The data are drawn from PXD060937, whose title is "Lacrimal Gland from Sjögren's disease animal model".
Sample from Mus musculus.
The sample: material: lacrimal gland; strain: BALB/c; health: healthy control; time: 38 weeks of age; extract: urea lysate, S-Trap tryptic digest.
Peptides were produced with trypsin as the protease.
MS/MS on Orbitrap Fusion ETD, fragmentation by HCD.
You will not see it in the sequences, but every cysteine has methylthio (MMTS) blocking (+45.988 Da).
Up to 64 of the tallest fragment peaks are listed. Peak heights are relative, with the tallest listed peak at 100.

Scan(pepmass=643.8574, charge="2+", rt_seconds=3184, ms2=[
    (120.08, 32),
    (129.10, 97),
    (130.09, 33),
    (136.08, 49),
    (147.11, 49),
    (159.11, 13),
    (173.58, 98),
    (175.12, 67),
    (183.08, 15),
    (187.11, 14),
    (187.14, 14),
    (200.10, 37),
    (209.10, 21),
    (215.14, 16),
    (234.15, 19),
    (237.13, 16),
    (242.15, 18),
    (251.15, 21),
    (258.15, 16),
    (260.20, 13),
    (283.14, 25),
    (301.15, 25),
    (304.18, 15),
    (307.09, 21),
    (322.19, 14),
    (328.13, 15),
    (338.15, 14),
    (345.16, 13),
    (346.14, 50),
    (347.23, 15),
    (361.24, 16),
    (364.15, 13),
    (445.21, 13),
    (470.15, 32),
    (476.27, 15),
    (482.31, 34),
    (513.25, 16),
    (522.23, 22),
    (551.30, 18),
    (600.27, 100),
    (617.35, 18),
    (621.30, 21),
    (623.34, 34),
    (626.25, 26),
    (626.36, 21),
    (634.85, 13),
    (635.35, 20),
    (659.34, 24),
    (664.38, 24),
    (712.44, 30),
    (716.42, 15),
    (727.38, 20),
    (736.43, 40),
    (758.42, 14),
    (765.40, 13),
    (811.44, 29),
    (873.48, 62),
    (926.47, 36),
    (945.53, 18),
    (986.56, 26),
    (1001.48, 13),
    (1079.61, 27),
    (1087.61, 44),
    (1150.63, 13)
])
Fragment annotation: 147.11 y1 +K, 260.20 y2 +L, 361.24 y3 +T, 476.27 y4 +D, 623.34 y5 +F, 736.43 y6 +L, 873.48 y7 +H, 986.56 y8 +L, 1087.61 y9 +T, 200.10 b2 +AQ, 301.15 b3 +T, 551.30 b5 +LH, 664.38 b6 +L, 811.44 b7 +F, 926.47 b8 +D, 129.10 y1-H2O, 130.09 y1-NH3, 183.08 b2-NH3, 283.14 b3-H2O, 634.85 prec-H2O 2+, 635.35 prec-NH3 2+, 346.14 FDT-H2O internal, 364.15 FDT internal, 513.25 HLFD internal, 120.08 imm F
Top hit: AQTLHLFDTLK 0.99
Calculated mass: 1285.7030 Da | Error: -2.2 ppm | Intensity explained: 45% | Bonds covered: 9 of 10 | Protein: Neuroblastoma amplified sequence (Nbas, E9Q411) | Position in protein: 1708-1718 | Organism: Mus musculus